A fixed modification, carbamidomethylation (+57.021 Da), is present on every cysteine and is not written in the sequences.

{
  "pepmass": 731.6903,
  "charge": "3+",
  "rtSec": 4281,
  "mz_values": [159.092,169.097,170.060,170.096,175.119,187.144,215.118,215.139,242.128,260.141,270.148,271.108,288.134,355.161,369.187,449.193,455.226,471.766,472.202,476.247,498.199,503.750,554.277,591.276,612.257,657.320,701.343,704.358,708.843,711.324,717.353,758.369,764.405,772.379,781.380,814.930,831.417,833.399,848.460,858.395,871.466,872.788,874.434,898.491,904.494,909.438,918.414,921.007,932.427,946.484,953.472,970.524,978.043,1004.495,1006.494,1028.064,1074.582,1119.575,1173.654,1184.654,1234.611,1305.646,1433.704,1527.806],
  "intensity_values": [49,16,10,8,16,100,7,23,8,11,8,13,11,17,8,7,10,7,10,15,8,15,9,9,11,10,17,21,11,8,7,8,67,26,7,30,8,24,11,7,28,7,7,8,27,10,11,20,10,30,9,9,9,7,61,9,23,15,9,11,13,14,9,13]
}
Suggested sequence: WTGTSVQQADLPHAFFMTR
Probability: 0.99
Chemical formula: C99H145N27O28S; Calculated mass: 2192.0473 Da; Mass error: +0.8 ppm; Explained intensity: 32%; Cleavages seen: 13 of 18; From protein: Oxidoreductase, NAD-binding, myo-inositol 2-dehydrogenase (Esi_0110_0059, D7FHR9); Protein positions: 297-315; Protein's organism: Ectocarpus siliculosus; Observed mass: 2192.049 Da; Stretches of unproven order: W1-T2, G3-T4, S5-V6, F16-T18
Ion assignments: 1006.494 = y8+ | 159.092 = imm(W) | 772.379 = y6+ | 701.343 = y5+ | 175.119 = y1+ | 1119.575 = y9+ | 503.750 = y8++ | 1305.646 = y11+ | 1234.611 = y10+ | 708.843 = y12-NH3++ | 288.134 = b2+ | 260.141 = a2+ | 909.438 = y7+ | 455.226 = y7++ | 554.277 = y4+ | 953.472 = y17++ | 1433.704 = y12+ | 781.380 = y13++ | 874.434 = y15++ | 717.353 = y12++

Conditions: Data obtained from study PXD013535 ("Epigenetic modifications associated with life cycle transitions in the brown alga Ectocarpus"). Sample from Ectocarpus siliculosus. Conditions of this sample: strain: Ec32; material: histones from isolated nuclei; extract: acid-extracted histones, SDS-PAGE gel band, protease digest. Enzyme: trypsin. Instrument used: Q Exactive HF-X. Fragmentation used: HCD.